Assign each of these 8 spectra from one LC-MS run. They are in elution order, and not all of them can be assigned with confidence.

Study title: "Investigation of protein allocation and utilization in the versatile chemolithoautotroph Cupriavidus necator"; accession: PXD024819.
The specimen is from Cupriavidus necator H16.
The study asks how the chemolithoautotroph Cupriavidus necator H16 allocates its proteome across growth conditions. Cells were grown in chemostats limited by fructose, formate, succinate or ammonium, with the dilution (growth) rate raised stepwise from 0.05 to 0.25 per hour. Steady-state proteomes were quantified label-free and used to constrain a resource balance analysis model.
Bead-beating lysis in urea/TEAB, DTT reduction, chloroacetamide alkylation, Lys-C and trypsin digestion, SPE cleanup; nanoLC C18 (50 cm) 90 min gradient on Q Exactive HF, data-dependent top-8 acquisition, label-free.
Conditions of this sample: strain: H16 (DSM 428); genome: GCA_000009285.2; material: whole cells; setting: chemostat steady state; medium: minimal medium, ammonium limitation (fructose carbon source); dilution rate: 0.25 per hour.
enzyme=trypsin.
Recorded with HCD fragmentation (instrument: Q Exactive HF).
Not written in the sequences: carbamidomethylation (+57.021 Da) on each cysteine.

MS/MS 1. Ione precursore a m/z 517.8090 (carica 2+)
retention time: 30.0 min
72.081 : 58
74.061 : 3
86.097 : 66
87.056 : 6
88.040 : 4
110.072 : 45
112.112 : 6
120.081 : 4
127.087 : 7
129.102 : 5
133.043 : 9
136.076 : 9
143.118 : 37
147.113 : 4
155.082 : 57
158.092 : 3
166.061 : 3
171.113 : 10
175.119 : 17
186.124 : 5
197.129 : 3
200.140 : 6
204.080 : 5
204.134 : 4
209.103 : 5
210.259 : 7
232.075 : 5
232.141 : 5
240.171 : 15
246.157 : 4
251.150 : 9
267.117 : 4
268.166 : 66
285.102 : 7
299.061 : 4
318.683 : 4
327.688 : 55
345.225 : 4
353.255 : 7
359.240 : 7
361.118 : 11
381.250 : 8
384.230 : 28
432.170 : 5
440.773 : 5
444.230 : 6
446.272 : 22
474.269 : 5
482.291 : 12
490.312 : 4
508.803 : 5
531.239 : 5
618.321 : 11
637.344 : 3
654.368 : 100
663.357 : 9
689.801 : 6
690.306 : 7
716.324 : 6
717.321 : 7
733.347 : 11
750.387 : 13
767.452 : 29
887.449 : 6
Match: (+26.02)-AGIIHATIGR (likely)
Assignments: T immonium = 74.06, L/I immonium = 86.10, H immonium = 110.07, a(2) = 127.09, internal GI-28 = 143.12, b(2) = 155.08, y(1)-17 = 158.09, internal GI = 171.11, y(1) = 175.12, internal HA = 209.10, y(2) = 232.14, a(3) = 240.17, internal IH = 251.15, b(3) = 268.17, y(6)-18^2 = 318.68, y(6)^2 = 327.69, y(3) = 345.23, a(4) = 353.26, b(4) = 381.25, y(7)^2 = 384.23, y(8)^2 = 440.77, y(4) = 446.27, parent-18^2 = 508.80, y(6)-17 = 637.34, y(6) = 654.37, y(7) = 767.45

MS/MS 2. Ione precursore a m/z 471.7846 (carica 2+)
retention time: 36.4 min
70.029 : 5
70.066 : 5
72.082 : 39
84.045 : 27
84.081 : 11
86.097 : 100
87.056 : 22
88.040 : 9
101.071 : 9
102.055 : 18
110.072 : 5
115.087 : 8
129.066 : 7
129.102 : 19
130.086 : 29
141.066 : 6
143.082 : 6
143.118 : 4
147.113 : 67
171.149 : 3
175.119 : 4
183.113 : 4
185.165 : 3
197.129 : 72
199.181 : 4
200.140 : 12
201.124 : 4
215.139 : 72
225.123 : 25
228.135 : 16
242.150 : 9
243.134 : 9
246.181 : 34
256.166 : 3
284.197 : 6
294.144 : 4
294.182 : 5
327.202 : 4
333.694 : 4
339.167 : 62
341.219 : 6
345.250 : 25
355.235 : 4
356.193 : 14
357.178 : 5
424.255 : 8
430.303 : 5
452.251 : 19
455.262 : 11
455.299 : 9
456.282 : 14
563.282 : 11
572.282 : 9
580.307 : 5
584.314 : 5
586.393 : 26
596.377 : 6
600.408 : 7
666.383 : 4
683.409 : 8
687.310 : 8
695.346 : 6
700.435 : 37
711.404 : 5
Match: ELNLQVVK (confident)
Error: +0.1 ppm | Protein match: Phasin (phaP1, Q0KBV4)
Assignments: V immonium = 72.08, E-18 immonium = 84.05, K-17 immonium = 84.08, L/I immonium = 86.10, N immonium = 87.06, Q immonium = 101.07, a(1) = 102.06, y(1)-18 = 129.10, y(1)-17 = 130.09, y(1) = 147.11, internal LN-28 = 200.14, a(2) = 215.14, b(2)-18 = 225.12, internal LN = 228.14, internal LQ = 242.15, b(2) = 243.13, y(2) = 246.18, internal QVV = 327.20, b(3)-18 = 339.17, internal LNL = 341.22, y(3) = 345.25, internal NLQ = 356.19, b(3) = 357.18, b(4)-18 = 452.25, internal NLQV = 455.26, y(4)-18 = 455.30, y(4)-17 = 456.28, b(5)-18 = 580.31, y(5) = 586.39, y(6)-17 = 683.41, y(6) = 700.44

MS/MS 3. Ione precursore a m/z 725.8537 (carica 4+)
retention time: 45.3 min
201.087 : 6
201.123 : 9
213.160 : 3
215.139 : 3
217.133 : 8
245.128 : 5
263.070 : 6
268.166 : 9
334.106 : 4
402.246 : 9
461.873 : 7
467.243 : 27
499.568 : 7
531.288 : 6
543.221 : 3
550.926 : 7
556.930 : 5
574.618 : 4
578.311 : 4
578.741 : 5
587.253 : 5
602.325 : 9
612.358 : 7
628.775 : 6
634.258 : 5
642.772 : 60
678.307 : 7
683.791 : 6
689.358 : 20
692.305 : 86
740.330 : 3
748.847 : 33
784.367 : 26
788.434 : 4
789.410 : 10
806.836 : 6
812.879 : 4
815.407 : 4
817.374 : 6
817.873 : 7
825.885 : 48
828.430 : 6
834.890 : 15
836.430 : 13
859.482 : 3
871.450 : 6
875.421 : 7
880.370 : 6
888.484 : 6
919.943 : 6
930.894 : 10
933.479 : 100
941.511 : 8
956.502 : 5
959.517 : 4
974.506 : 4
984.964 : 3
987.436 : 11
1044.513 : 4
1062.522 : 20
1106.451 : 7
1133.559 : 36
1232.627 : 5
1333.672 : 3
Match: W(+31.99)RDGAAHSGDAQVLATVAEPFSAEGGLR (likely)
Assignments: internal AE = 201.09, internal TV = 201.12, internal VL = 213.16, internal PF-28 = 217.13, internal PF = 245.13, y(4) = 402.25, b(13)^3 = 461.87, y(9)^2 = 467.24, b(14)^3 = 499.57, y(5) = 531.29, b(10)^2 = 543.22, b(16)^3 = 556.93, b(11)^2 = 578.74, y(6) = 602.33, b(12)-17^2 = 634.26, b(12)^2 = 642.77, b(13)-17^2 = 683.79, y(7) = 689.36, b(13)^2 = 692.31, b(14)-17^2 = 740.33, b(14)^2 = 748.85, b(15)^2 = 784.37, b(16)-18^2 = 825.89, b(16)^2 = 834.89, y(8) = 836.43, b(17)-18^2 = 875.42, b(18)^2 = 919.94, y(9) = 933.48, y(10)-18 = 1044.51, y(10) = 1062.52, y(11) = 1133.56, y(12) = 1232.63, y(13) = 1333.67

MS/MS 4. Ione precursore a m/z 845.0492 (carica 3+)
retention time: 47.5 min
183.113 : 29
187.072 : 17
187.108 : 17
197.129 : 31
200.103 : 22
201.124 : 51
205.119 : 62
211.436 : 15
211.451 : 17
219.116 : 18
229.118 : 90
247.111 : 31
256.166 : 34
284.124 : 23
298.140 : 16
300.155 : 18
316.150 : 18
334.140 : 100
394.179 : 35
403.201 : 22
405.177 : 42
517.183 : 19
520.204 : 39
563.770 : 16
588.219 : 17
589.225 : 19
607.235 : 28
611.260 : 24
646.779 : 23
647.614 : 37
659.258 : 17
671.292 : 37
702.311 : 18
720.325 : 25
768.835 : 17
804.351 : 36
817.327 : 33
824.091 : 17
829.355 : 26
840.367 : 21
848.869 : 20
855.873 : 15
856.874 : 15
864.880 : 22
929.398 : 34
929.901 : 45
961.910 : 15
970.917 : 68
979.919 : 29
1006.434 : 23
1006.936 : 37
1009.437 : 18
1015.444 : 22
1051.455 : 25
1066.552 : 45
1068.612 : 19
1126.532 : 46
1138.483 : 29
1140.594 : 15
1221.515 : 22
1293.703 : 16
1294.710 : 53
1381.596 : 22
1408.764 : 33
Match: ADFADSIDANAVHGSDAAETAAVEVS (probable)
Error: +0.2 ppm | Protein match: Nucleoside diphosphate kinase (ndk, Q0K958)
Assignments: b(2) = 187.07, y(2)-18 = 187.11, y(2) = 205.12, internal IDA = 300.16, y(3)-18 = 316.15, b(3) = 334.14, b(4) = 405.18, b(5) = 520.20, b(6)-18 = 589.23, b(6) = 607.24, b(7)-18 = 702.31, b(7) = 720.33, b(17)^2 = 829.36, b(18)-18^2 = 855.87, b(18)^2 = 864.88, b(19)^2 = 929.40, b(19)^2 13C = 929.90, b(20)-18^2 = 970.92, b(20)^2 = 979.92, b(21)-18^2 = 1006.43, b(21)-17^2 = 1006.94, b(21)^2 = 1015.44

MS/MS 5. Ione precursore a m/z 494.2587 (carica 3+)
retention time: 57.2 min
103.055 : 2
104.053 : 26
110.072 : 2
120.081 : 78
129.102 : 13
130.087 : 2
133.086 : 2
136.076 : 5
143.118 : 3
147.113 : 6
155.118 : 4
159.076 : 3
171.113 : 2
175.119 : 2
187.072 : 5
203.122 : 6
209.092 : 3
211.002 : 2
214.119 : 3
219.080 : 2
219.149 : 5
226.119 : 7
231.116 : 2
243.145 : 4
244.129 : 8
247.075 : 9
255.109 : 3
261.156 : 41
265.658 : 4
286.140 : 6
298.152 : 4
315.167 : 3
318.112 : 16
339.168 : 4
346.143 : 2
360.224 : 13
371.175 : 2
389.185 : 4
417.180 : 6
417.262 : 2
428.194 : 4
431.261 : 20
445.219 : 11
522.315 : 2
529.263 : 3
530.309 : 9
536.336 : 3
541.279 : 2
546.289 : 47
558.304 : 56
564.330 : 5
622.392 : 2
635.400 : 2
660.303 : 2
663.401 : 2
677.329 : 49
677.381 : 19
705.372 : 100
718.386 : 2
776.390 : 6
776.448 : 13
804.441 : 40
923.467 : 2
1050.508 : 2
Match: (+26.02)-DRFLFVMDAVNK (likely)
Assignments: M immonium = 104.05, F immonium = 120.08, y(1)-18 = 129.10, y(1)-17 = 130.09, internal AV-28 = 143.12, y(1) = 147.11, internal DA-28 = 159.08, internal AV = 171.11, internal DA = 187.07, internal VM-28 = 203.12, internal VN = 214.12, internal MD-28 = 219.08, internal VM = 231.12, y(2)-18 = 243.15, y(2)-17 = 244.13, internal MD = 247.08, y(2) = 261.16, internal DAV = 286.14, b(2) = 298.15, internal MDA = 318.11, y(6)^2 = 339.17, internal VMD = 346.14, y(3) = 360.22, internal VMDA = 417.18, internal RFL = 417.26, b(3)-17 = 428.19, y(4) = 431.26, b(3) = 445.22, y(5)-17 = 529.26, a(4) = 530.31, b(4)-17 = 541.28, y(5) = 546.29, b(4) = 558.30, internal RFLF = 564.33, y(6)-17 = 660.30, y(6) = 677.33, a(5) = 677.38, b(5) = 705.37, y(7) = 776.39, a(6) = 776.45, b(6) = 804.44, y(8) = 923.47, b(8) = 1050.51

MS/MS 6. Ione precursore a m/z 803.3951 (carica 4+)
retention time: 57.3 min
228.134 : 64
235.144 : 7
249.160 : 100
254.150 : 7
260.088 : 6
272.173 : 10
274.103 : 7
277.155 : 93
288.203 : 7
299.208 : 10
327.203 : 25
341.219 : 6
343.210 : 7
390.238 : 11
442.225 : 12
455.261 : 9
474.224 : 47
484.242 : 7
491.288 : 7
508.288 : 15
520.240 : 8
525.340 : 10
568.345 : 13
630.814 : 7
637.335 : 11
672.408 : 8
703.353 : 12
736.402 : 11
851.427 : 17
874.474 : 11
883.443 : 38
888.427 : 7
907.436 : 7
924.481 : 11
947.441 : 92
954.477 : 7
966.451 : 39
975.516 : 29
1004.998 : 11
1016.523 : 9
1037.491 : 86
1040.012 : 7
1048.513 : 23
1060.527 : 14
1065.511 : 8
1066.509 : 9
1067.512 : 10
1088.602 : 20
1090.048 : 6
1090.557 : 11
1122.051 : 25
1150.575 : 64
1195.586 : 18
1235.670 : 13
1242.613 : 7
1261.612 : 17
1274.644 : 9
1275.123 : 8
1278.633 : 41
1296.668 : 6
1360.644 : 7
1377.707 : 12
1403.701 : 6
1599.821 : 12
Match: YLLTGN(+0.98)GTFFSTGNHPVETLLPM(+15.99)YHLDR (probable)
Error: +0.7 ppm | Protein match: Protein deglycase HchA (hchA, Q0K1I7)
Assignments: a(2) = 249.16, internal TGN(+0.98) = 274.10, b(2) = 277.16, b(3) = 390.24, y(7)-64^2 = 442.23, y(7)^2 = 474.22, b(4) = 491.29, y(5) = 703.35, y(7)-64 = 883.44, y(23)^3 = 888.43, y(24)^3 = 907.44, y(7) = 947.44, y(16)^2 = 954.48, y(17)^2 = 1005.00, y(18)-64^2 = 1016.52, y(18)-17^2 = 1040.01, y(18)^2 = 1048.51, y(8) = 1060.53, b(20)-17^2 = 1067.51, y(19)-64^2 = 1090.05, y(19)-64^2 13C = 1090.56, y(19)^2 = 1122.05, y(20)^2 = 1195.59, b(13) = 1360.64, y(11) = 1403.70, y(13) = 1599.82

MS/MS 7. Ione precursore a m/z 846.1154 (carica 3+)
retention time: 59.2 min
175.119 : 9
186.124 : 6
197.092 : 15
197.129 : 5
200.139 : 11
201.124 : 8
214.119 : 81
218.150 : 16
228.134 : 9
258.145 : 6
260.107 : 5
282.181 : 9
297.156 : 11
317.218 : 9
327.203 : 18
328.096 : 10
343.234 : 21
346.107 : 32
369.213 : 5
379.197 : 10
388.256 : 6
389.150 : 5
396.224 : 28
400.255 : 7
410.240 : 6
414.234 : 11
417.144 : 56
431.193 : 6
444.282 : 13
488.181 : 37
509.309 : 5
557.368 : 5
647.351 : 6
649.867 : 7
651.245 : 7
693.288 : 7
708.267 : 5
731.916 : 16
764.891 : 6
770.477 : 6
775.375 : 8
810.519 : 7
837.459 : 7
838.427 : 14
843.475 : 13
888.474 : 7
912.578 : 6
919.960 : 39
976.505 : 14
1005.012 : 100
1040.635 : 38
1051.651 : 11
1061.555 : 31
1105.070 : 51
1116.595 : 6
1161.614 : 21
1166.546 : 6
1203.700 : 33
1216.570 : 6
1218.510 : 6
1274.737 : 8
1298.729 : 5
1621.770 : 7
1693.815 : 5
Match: VNLSIGIYFDDEGRLPVMQAVAK selected as M+1 (confident)
Protein match: Aspartate/tyrosine/aromatic aminotransferase (tyrB2, Q0K2A2)
Assignments: a(2) = 186.12, b(2)-17 = 197.09, internal PV = 197.13, y(2)-18 = 200.14, y(2)-17 = 201.12, b(2) = 214.12, y(2) = 218.15, internal NL = 228.13, internal SIG = 258.15, internal MQ = 260.11, y(3) = 317.22, b(3) = 327.20, y(4) = 388.26, b(4)-18 = 396.22, b(4) = 414.23, b(5)-18 = 509.31, y(6) = 647.35, y(12)^2 = 649.87, y(14)^2 = 764.89, y(15)^2 = 838.43, y(8) = 843.48, y(16)^2 = 919.96, y(17)^2 = 976.51, y(18)^2 = 1005.01, y(19)^2 = 1061.56, y(20)^2 = 1105.07, y(21)^2 = 1161.61, y(12) = 1298.73

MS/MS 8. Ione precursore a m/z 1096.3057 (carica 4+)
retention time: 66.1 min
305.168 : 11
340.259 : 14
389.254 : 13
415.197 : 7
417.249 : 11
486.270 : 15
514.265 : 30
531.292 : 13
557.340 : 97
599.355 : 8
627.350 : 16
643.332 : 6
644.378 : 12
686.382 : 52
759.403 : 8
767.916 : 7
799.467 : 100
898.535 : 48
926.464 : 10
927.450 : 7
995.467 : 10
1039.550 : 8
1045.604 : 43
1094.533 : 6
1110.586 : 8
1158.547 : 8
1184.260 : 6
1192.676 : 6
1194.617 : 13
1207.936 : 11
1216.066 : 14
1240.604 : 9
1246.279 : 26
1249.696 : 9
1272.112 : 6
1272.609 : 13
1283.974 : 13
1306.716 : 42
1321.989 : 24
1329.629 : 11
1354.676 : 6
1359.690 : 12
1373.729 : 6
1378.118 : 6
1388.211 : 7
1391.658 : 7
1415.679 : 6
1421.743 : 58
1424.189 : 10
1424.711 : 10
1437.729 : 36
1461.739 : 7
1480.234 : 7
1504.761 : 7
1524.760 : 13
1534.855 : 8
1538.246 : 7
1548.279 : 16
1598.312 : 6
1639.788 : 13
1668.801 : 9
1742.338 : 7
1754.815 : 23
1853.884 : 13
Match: FGVLNLDANQNVSSFEEKPRDEIGWIN(+0.98)GGFFVLEPSVVR selected as M+2 (probable)
Protein match: Glucose-1-phosphate cytidylyltransferase (rfbF, Q0K7Q2)
Assignments: a(4) = 389.25, internal WIN(+0.98) = 415.20, b(4) = 417.25, b(5)-17 = 514.27, b(5) = 531.29, y(5) = 557.34, b(6)-17 = 627.35, b(6) = 644.38, y(6) = 686.38, b(7) = 759.40, y(14)^2 = 767.92, y(7) = 799.47, y(8) = 898.54, b(9)-17 = 927.45, y(9) = 1045.60, y(31)^3 = 1184.26, y(10) = 1192.68, y(21)^2 = 1194.62, y(32)^3 = 1207.94, y(33)^3 = 1246.28, y(11) = 1249.70, y(34)^3 = 1283.97, y(12) = 1306.72, y(35)^3 = 1321.99, b(13)-18 = 1354.68, y(36)^3 = 1359.69, y(13) = 1421.74, b(26)^2 = 1480.23, y(26)^2 = 1504.76, y(27)^2 = 1548.28